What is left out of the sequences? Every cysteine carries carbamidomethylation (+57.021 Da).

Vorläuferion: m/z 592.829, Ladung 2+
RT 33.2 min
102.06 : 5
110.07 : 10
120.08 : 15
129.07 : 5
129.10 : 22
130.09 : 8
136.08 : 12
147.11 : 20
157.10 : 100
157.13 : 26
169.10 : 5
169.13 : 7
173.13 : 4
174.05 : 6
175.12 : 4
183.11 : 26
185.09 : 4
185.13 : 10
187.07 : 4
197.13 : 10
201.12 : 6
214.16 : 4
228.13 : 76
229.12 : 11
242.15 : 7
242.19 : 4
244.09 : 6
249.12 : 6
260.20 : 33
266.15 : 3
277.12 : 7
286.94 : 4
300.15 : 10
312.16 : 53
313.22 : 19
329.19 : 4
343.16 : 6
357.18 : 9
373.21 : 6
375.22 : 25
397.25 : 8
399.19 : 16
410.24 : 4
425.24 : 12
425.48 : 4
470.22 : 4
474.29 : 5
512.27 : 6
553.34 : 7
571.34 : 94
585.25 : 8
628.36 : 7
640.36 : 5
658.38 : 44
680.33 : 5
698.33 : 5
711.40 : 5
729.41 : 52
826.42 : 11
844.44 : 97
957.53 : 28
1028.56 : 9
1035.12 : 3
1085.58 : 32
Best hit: VGALDASPVDLK [almost certain, 99%]
Calculated mass: 1183.6449 Da | Explained intensity: 80% | Residues whose order the peaks leave open: none
Ion assignments:
129.07: GA internal
129.10: a2
130.09: y1-NH3
147.11: y1
157.10: b2
157.13: AL-CO internal
169.13: PV-CO internal
185.09: SP internal
185.13: AL internal
187.07: DA internal
197.13: PV internal
201.12: LD-CO internal
228.13: b3
229.12: LD internal
242.15: GAL internal
242.19: y2-H2O
260.20: y2
300.15: ALD internal
312.16: PVD internal
357.18: GALD internal
375.22: y3
399.19: SPVD internal
425.24: PVDL internal
474.29: y4
553.34: y5-H2O
571.34: y5
640.36: y6-H2O
658.38: y6
711.40: y7-H2O
729.41: y7
844.44: y8
957.53: y9
1028.56: y10
1085.58: y11

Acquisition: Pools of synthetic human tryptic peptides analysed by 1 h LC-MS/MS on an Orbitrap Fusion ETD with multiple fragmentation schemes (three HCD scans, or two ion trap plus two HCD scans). The spectra were recorded with HCD fragmentation. Source: synthetic peptides.